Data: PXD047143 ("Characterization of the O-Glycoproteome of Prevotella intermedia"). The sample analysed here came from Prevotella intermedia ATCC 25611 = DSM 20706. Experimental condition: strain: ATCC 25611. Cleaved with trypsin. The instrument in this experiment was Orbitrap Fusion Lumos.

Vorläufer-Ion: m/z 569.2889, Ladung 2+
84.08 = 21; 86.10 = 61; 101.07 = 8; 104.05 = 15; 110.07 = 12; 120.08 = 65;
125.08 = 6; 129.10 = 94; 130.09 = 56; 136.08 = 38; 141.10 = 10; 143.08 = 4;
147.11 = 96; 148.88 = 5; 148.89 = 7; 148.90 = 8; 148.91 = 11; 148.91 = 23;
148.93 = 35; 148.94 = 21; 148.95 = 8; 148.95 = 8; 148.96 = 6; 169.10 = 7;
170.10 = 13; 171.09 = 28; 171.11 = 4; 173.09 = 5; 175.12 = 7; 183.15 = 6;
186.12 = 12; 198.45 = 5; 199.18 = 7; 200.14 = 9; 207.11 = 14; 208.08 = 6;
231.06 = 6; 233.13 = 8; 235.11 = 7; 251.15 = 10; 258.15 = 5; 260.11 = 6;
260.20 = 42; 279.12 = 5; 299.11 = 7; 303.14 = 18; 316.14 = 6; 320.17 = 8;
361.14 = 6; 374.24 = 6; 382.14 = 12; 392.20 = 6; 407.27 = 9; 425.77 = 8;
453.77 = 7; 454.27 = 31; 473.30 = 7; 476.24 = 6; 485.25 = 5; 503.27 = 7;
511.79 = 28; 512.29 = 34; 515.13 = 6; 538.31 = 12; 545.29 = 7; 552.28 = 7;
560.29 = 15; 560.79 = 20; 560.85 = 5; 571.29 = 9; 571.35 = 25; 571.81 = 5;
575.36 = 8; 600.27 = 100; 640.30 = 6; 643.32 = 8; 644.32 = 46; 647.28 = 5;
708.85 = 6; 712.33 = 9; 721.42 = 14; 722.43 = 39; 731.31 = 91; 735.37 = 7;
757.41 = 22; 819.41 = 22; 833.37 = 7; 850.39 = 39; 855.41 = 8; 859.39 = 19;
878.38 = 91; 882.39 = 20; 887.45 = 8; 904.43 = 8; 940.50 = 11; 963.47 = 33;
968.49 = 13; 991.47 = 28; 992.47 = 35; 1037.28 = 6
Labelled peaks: y1 147.11 | y2 260.20 | y3 407.27 | y4 538.31 | b4 485.25 | b5 600.27 | b6 731.31 | b7 878.38 | b8 991.47 | y1-H2O 129.10 | y1-NH3 130.09 | y6-NH3 735.37 | y8-H2O 963.47 | a7 850.39 | int(MF) 279.12 | int(MFI) 392.20 | imm. K-NH3 84.08 | imm. L/I 86.10 | imm. M 104.05 | imm. F 120.08
Proposed peptide: RDNVDMFIK (98%)
Molecular formula: C49H80N14O15S
Theoretical neutral mass: 1136.5648 Da
Intensity explained: 47%
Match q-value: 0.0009
Neutral mass: 1136.563 Da
Residues the ladder does not order: R1-V4